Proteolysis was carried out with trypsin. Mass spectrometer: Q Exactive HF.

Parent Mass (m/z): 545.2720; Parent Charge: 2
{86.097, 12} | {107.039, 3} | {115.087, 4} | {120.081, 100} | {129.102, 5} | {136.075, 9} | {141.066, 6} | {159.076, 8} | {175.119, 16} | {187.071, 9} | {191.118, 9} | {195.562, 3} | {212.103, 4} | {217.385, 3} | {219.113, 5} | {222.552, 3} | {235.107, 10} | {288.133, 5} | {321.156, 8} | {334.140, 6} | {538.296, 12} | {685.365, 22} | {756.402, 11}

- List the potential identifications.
  ADFAFSLYR
Probability correct: 0.99

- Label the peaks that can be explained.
  86.097	immonium L/I
120.081	immonium F
136.075	immonium Y
159.076	a2
175.119	y1
187.071	b2
191.118	int. FA-28
219.113	int. FA
235.107	int. FS
321.156	y2-17
334.140	b3
538.296	y4
685.365	y5
756.402	y6

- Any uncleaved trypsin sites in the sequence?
  It has none.

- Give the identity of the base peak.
  At m/z 120.081: immonium F, corresponding to the immonium ion of phenylalanine.

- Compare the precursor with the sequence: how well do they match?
  The expected m/z is 545.2718, making the error +0.3 ppm.